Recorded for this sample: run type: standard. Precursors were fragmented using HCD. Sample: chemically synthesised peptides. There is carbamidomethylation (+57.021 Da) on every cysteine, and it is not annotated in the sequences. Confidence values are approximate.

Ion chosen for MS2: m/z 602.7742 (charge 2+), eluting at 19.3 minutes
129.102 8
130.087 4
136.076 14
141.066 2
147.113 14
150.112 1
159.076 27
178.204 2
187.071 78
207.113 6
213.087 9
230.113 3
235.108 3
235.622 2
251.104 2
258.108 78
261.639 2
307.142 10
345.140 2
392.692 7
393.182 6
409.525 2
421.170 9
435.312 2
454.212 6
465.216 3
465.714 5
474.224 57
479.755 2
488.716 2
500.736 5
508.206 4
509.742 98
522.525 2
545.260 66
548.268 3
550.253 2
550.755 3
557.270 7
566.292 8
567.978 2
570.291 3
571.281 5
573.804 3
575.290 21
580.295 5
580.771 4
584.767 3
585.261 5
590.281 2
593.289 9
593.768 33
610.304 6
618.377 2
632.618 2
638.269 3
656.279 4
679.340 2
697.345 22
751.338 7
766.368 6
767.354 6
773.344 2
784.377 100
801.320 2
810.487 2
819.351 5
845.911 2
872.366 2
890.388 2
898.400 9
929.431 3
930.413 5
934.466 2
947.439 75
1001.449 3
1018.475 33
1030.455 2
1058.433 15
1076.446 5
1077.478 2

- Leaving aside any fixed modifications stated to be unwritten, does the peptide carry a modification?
  Nope.

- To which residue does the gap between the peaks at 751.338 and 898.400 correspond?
  That is a gap of 147.062, so it matches phenylalanine (F) (residue mass 147.068).

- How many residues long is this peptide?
  The peptide is 10 residues long.

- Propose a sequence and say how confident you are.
  1. DAAYSSRFCK	very high

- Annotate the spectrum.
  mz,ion
784.377,y6
509.742,y8^2+
258.108,b3
187.071,b2
947.439,y7
545.260,y9^2+
474.224,y7^2+
1018.475,y8
593.768,precursor-H2O^2+
159.076,a2
697.345,y5
1058.433,b9
147.113,y1
136.076,Imm-Y
307.142,y2
421.170,b4
898.400,b8
593.289,y4-NH3
129.102,y1-H2O
751.338,b7
392.692,y6^2+
207.113,int. AY-CO
766.368,y6-H2O
454.212,y3
767.354,y6-NH3
500.736,y8-H2O^2+
465.714,y7-NH3^2+
930.413,y7-NH3
508.206,b5
130.087,y1-NH3
235.108,int. AY
465.216,y7-H2O^2+
929.431,y7-H2O
1001.449,y8-NH3
230.113,a3
251.104,int. YS
679.340,y5-H2O